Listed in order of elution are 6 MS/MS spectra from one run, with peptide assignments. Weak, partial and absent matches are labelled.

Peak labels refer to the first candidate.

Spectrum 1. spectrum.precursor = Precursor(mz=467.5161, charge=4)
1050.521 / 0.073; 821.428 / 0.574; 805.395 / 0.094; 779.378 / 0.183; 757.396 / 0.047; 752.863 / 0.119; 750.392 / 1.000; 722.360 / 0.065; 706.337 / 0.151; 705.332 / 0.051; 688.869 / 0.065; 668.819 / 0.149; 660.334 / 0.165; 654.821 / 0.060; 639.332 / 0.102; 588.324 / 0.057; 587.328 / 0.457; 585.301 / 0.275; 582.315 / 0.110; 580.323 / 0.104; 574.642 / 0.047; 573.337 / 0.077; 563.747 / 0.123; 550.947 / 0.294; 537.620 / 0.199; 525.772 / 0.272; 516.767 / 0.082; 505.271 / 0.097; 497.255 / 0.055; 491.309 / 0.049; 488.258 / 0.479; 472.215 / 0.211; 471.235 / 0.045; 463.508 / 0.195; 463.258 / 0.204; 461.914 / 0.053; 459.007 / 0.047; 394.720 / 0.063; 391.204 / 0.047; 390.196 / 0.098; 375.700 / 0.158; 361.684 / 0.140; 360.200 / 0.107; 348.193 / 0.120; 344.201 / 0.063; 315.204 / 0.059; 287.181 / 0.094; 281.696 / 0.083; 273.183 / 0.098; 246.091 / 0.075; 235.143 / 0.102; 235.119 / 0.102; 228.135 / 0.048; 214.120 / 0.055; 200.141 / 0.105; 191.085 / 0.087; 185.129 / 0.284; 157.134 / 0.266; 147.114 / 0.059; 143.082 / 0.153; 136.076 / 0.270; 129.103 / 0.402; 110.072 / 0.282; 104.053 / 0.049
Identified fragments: 147.114 = y1 +K | 472.215 = y4 +DH[Oxidation]G | 585.301 = y5 +I | 722.360 = y6 +H | 361.684 = y6(2+) | 779.378 = y7 +G | 390.196 = y7(2+) | 497.255 = y9(2+) +TI | 1050.521 = y10 +G | 525.772 = y10(2+) | 582.315 = y11(2+) +I | 639.332 = y12(2+) +N | 688.869 = y13(2+) +V | 757.396 = y14(2+) +H | 505.271 = y14(3+) | 537.620 = y15(3+) +P | 580.323 = y16(3+) +K | 129.103 = b2(2+) +KK | 491.309 = b4 +PH | 573.337 = b11(2+) | 705.332 = y6-17 | 488.258 = y9-18(2+) | 516.767 = y10-18(2+) | 287.181 = b5-17(2+) | 344.201 = b6-17(2+) | 463.258 = p-17(4+) | 110.072 = immonium H | 463.508 = p-17(4+) isotope
Rank 1: KKPHVNIGTIGHIDH[Oxidation]GK - 70%

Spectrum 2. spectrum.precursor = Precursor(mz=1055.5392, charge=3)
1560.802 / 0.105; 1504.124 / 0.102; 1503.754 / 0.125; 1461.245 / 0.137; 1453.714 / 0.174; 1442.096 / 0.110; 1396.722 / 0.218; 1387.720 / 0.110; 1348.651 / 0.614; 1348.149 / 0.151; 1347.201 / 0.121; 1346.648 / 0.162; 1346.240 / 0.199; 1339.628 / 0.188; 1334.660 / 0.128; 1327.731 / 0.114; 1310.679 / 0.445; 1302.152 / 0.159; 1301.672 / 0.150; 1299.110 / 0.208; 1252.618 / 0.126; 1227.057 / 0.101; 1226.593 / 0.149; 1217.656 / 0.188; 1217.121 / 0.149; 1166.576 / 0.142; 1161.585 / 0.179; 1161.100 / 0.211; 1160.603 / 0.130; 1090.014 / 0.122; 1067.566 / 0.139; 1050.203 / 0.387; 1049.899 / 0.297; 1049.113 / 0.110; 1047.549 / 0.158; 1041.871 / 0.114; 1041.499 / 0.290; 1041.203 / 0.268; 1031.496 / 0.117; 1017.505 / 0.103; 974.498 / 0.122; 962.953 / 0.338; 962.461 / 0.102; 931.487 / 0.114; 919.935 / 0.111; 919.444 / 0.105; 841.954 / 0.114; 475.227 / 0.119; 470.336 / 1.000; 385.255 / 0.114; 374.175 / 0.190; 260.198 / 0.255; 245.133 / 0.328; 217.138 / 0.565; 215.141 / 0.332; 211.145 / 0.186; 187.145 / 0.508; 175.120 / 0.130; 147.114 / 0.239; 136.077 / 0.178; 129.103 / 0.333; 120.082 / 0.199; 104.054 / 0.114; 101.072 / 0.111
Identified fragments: 147.114 = y1 +K | 260.198 = y2 +I | 187.145 = y3(2+) +L | 470.336 = y4 +P | 1160.603 = y22(2+) | 245.133 = b2 +ML | 374.175 = b3 +E | 475.227 = b4 +T | 1348.149 = b26(2+) | 129.103 = y1-18 | 1301.672 = y25-17(2+) | 1339.628 = b26-17(2+) | 217.138 = a2 | 104.054 = immonium M | 120.082 = immonium F | 1161.100 = y22(2+) isotope
Rank 1: MLETAGEIADGVLINASNPKDFEAAVPLIK + a calcium ion in place of two protons (+37.947 Da) (site open) - 40%

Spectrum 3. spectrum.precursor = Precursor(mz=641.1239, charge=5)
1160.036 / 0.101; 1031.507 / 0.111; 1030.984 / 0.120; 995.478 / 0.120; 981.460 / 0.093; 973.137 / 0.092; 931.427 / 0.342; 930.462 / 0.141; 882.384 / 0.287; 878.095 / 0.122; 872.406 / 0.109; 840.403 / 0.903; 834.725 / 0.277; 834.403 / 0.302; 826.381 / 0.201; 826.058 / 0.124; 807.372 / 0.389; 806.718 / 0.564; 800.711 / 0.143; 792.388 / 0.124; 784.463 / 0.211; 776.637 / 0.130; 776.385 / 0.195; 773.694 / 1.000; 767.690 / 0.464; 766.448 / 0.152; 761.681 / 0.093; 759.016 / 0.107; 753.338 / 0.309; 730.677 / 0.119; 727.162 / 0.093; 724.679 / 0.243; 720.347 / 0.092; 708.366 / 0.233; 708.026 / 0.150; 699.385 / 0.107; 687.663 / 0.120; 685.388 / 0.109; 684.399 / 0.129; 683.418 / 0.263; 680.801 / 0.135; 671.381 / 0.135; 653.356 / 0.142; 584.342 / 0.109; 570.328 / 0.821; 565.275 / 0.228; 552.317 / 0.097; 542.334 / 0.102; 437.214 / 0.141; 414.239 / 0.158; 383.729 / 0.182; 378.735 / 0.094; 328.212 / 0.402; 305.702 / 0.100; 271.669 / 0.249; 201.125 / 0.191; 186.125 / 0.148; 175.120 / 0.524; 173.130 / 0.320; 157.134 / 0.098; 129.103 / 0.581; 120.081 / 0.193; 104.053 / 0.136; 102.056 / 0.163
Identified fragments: 175.120 = y1 +R | 437.214 = y3 +FD | 565.275 = y4 +Q | 753.338 = y6 +GM | 882.384 = y7 +E | 981.460 = y8 +V | 680.801 = y11(2+) +LE[Cation:K]V | 931.427 = y16(2+) | 995.478 = y17(2+) +K | 1030.984 = y18(2+) +A | 687.663 = y18(3+) | 730.677 = y19(3+) +E | 1160.036 = y20(2+) +E | 773.694 = y20(3+) | 806.718 = y21(3+) +V | 840.403 = y22(3+) +T | 878.095 = y23(3+) +I | 973.137 = y26(3+) +EGV | 414.239 = b4 | 570.328 = b6 +GV | 683.418 = b7 +I | 784.463 = b8 +T | 699.385 = b14(2+) | 708.026 = b20(3+) | 552.317 = b6-18 | 766.448 = b8-18 | 383.729 = b8-18(2+) | 129.103 = a2 | 542.334 = a6 | 173.130 = int. TV-28 | 186.125 = int. GK | 201.125 = int. TV | 102.056 = immonium E | 104.053 = immonium M | 120.081 = immonium F | 708.366 = b20(3+) isotope
Rank 1: VGKEGVITVEEAKGLETTLEVVEGMQFDR, carrying a potassium ion in place of a proton (+37.956 Da) at an undetermined site - 90%

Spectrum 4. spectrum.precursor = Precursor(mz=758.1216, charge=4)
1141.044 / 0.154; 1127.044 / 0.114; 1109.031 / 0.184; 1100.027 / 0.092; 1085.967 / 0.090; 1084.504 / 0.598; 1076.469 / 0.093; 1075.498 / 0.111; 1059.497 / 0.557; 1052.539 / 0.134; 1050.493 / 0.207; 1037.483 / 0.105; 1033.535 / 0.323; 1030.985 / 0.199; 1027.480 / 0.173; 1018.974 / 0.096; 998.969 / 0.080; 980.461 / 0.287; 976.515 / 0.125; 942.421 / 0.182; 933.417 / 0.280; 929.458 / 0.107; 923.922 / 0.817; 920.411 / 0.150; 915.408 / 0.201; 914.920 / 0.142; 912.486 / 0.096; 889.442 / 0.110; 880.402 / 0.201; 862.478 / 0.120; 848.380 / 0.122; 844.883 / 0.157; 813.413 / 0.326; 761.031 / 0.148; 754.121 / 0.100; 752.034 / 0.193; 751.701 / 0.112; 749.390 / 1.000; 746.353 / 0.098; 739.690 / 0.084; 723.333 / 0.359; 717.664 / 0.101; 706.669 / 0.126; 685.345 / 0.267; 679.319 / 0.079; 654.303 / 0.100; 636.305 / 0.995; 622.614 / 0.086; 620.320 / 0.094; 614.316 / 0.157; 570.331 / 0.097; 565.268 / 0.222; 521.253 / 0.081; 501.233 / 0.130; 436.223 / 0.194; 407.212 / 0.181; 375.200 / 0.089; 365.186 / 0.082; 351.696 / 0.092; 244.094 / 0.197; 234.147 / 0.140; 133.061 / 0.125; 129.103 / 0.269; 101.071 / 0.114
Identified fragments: 234.147 = y2 +SK | 365.186 = y3 +M | 436.223 = y4 +A | 565.268 = y5 +E | 636.305 = y6 +A | 749.390 = y7 +I | 375.200 = y7(2+) | 862.478 = y8 +I | 976.515 = y9 +N | 1033.535 = y10 +G | 844.883 = y16(2+) | 880.402 = y17(2+) +A | 923.922 = y18(2+) +S | 980.461 = y19(2+) +I | 1030.985 = y20(2+) +T | 1059.497 = y21(2+) +G | 1109.031 = y22(2+) +V | 929.458 = y27(3+) | 244.094 = b2 +DQ | 501.233 = b4 +KE | 614.316 = b5 +I | 685.345 = b6 +A | 813.413 = b7 +Q | 407.212 = b7(2+) | 912.486 = b8 +V | 848.380 = b16(2+) | 942.421 = b18(2+) +ST | 998.969 = b19(2+) +I | 1027.480 = b20(2+) +G | 1084.504 = b21(2+) +N | 1141.044 = b22(2+) +I | 129.103 = y1-18 | 914.920 = y18-18(2+) | 915.408 = y18-17(2+) | 1050.493 = y21-18(2+) | 1100.027 = y22-18(2+) | 1052.539 = b10-18 | 933.417 = b18-18(2+) | 1018.974 = b20-17(2+) | 1075.498 = b21-18(2+) | 101.071 = immonium Q
Rank 1: DQKEIAQVGTISANSDSTIGNIIAEAMSK plus a potassium ion in place of a proton (+37.956 Da), site not determined - 90%

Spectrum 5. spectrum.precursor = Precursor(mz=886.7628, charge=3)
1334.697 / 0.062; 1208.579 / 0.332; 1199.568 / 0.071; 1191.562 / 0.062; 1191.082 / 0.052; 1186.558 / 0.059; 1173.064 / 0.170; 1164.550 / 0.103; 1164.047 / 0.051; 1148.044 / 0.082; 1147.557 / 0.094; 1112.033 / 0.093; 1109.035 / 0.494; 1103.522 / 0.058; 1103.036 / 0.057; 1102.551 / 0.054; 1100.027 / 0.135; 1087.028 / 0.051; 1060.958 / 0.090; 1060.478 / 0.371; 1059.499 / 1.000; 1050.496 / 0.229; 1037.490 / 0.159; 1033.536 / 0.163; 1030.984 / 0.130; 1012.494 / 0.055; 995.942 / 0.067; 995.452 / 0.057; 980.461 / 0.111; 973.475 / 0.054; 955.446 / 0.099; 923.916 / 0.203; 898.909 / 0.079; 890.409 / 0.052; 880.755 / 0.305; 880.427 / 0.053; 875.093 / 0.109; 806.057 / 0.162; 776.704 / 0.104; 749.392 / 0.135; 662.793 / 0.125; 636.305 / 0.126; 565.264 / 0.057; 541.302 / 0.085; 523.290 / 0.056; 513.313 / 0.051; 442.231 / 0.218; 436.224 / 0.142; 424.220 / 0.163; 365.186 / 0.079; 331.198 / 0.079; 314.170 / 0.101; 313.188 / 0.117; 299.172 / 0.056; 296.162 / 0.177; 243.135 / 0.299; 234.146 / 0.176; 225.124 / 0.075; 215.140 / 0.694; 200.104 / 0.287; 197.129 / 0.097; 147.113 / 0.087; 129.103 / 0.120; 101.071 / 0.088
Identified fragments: 147.113 = y1 +K | 234.146 = y2 +S | 365.186 = y3 +M | 436.224 = y4 +A | 565.264 = y5 +E | 636.305 = y6 +A | 749.392 = y7 +I | 1033.536 = y10 +GNI | 1334.697 = y13 +STI | 923.916 = y18(2+) | 980.461 = y19(2+) +I | 1030.984 = y20(2+) +T | 1059.499 = y21(2+) +G | 1109.035 = y22(2+) +V | 1173.064 = y23(2+) +Q | 1208.579 = y24(2+) +A | 806.057 = y24(3+) | 243.135 = b2 +EI | 314.170 = b3 +A | 442.231 = b4 +Q | 541.302 = b5 +V | 129.103 = y1-18 | 1050.496 = y21-18(2+) | 1100.027 = y22-18(2+) | 1164.047 = y23-18(2+) | 1164.550 = y23-17(2+) | 1199.568 = y24-18(2+) | 225.124 = b2-18 | 296.162 = b3-18 | 424.220 = b4-18 | 523.290 = b5-18 | 215.140 = a2 | 880.755 = p-18(3+) | 200.104 = int. AQ | 299.172 = int. AQV | 313.188 = int. IAQ | 101.071 = immonium Q
Rank 1: EIAQVGTISANSDSTIGNIIAEAMSK + a calcium ion in place of two protons (+37.947 Da) (site open) - 90%

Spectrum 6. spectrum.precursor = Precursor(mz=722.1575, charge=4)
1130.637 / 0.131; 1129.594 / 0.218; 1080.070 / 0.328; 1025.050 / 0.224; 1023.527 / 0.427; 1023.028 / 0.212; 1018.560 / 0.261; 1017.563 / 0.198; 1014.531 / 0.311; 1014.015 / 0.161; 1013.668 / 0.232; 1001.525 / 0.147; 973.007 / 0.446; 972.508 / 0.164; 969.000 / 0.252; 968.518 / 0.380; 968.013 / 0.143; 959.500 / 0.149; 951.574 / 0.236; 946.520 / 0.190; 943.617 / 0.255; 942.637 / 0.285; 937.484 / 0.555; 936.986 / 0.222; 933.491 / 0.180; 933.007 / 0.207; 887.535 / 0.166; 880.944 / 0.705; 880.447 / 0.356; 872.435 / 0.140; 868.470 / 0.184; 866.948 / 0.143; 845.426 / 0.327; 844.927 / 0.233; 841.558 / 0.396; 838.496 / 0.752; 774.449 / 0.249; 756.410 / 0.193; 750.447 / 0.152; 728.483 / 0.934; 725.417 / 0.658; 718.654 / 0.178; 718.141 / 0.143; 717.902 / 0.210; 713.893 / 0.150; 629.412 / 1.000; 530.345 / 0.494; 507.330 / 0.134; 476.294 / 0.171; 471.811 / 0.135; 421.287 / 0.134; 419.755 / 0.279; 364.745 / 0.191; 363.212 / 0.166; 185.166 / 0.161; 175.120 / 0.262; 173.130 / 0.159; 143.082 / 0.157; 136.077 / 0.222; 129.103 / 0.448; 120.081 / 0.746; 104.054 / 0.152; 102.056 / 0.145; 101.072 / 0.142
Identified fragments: 175.120 = y1 +R | 530.345 = y4 +NKL | 629.412 = y5 +V | 728.483 = y6 +V | 364.745 = y6(2+) | 841.558 = y7 +L | 421.287 = y7(2+) | 471.811 = y8(2+) +T | 507.330 = y9(2+) +A | 968.013 = y18(2+) | 1130.637 = y21(2+) +VII | 725.417 = b6 | 363.212 = b6(2+) | 838.496 = b7 +I | 419.755 = b7(2+) | 476.294 = b8(2+) +I | 844.927 = b15(2+) | 880.447 = b16(2+) +A | 936.986 = b17(2+) +L | 972.508 = b18(2+) +A | 1023.028 = b19(2+) +T | 959.500 = y18-17(2+) | 1014.015 = b19-18(2+) | 717.902 = p-17(4+) | 101.072 = immonium Q | 102.056 = immonium E | 104.054 = immonium M | 845.426 = b15(2+) isotope | 880.944 = b16(2+) isotope | 1023.527 = b19(2+) isotope
Rank 1: MQRPLVIIAEDVDGEALATLVVNKLR with a sodium ion in place of a proton (+21.982 Da) (unlocalised) - 90%

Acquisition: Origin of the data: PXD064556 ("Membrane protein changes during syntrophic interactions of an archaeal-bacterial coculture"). Organisms in this study: Nitratidesulfovibrio vulgaris str. Hildenborough and Methanococcus maripaludis S2. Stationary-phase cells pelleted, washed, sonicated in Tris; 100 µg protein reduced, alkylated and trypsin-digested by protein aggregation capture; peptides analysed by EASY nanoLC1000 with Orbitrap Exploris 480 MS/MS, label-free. Experimental condition: material: whole cells; medium: CCMA medium, anaerobic, 37 °C; time: stationary phase. The digesting enzyme was trypsin. Instrument: Orbitrap Exploris 480, HCD.